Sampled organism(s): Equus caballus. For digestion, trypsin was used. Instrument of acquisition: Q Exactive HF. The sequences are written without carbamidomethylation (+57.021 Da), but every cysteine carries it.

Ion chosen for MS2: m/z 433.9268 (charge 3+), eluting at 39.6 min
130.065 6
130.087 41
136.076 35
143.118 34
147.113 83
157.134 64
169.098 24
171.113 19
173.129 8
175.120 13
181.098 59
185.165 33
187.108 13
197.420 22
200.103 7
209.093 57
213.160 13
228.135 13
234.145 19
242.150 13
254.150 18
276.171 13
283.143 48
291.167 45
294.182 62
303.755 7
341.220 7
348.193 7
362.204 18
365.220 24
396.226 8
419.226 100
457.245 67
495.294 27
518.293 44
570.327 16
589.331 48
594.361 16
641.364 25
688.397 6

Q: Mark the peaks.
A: 147.113 = y(1)+, 234.145 = y(2)+, 291.167 = y(3)+, 362.204 = y(4)+, 419.226 = y(5)+, 518.293 = y(6)+, 589.331 = y(7)+, 688.397 = y(8)+, 213.160 = b(2)+, 341.220 = b(3)+, 130.087 = y(1)-NH3+, 495.294 = b(5)-H2O+, 594.361 = b(6)-H2O+, 185.165 = a(2)+, 143.118 = int. VA-CO, 171.113 = int. VA, 200.103 = int. QA, 228.135 = int. AVG, 242.150 = int. LQ

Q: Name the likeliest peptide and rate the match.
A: VLQATVVAVGAGSK, near certain, 99%

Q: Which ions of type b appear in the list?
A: b2 and b3.